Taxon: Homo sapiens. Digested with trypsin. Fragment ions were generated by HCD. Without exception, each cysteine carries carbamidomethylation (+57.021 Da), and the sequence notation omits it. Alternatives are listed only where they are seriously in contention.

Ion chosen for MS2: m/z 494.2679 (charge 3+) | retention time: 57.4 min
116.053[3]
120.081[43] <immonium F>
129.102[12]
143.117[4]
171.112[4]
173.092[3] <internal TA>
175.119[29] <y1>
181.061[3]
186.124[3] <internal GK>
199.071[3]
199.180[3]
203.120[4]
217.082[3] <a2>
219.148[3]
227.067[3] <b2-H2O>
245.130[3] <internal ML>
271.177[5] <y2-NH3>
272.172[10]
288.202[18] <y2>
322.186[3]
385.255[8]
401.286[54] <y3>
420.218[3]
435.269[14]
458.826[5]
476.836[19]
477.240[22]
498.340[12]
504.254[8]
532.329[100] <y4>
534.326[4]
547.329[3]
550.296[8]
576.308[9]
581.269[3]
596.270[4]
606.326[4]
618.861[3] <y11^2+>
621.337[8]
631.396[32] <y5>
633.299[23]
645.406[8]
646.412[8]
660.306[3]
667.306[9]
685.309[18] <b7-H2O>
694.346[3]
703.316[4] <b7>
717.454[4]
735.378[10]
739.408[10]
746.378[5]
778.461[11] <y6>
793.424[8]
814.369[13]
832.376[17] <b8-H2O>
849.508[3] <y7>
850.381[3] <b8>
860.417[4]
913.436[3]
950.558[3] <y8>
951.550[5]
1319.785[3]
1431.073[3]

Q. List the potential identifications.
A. EDTGKTAFVMLLR 0.99

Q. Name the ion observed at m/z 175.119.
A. Identity of m/z 175.119: y1 - the last residue (R), charge 1+.

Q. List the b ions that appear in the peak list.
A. b7 and b8.

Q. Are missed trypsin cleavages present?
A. Uncut after K5; total 1.